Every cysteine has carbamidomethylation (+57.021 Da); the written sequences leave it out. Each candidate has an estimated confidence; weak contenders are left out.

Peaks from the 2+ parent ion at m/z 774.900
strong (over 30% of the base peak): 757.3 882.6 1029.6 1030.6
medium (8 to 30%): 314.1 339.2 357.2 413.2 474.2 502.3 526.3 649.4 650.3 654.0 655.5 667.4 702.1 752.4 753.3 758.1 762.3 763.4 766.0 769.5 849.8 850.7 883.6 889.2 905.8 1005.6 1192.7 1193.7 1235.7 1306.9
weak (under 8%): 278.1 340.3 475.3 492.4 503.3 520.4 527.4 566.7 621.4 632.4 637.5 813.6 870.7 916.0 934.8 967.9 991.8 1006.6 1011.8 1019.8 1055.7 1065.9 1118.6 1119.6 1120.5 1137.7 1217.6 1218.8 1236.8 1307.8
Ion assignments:
- 314.1: y2
- 413.2: y3
- 526.3: y4
- 655.5: y5
- 769.5: y6
- 882.6: y7
- 1029.6: y8
- 1192.7: y9
- 1306.9: y10
- 654.0: y10^2
- 357.2: b3
- 520.4: b4
- 667.4: b5
- 1235.7: b10
- 637.5: y5-18
- 339.2: b3-18
- 502.3: b4-18
- 649.4: b5-18
- 762.3: b6-18
- 763.4: b6-17
- 1005.6: b8-18
- 1118.6: b9-18
- 1119.6: b9-17
- 1218.8: b10-17
- 492.4: a4
- 752.4: y6-17 or a6
- 766.0: parent-18^2
- 527.4: y4 iso1
- 883.6: y7 iso1
- 1030.6: y8 iso1
- 1120.5: b9-17 iso1
- 1193.7: y9 iso1
- 1236.8: b10 iso1
- 1307.8: y10 iso1
Assignment: ELNYFINELVER(+10) (confidence 0.99)
Modified residues: a heavy SILAC label on R12; Elemental formula: C64[13C]6H107N13[15N]4O22; Intensity explained: 72%; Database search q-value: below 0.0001; From protein: Oxidoreductase (NWMN_0657, A0A0H3K7H1); Organism: Staphylococcus aureus; Neutral mass: 1547.785 Da

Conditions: This sample is of Staphylococcus aureus subsp. aureus str. Newman origin. Sample conditions: strain: Newman; material: cells; medium: chemically defined medium without methionine; treatment: methionine addition after methionine deprivation; dose: 10 mM methionine. The proteins had been digested by trypsin. Fragment m/z values are accurate only to about 0.5.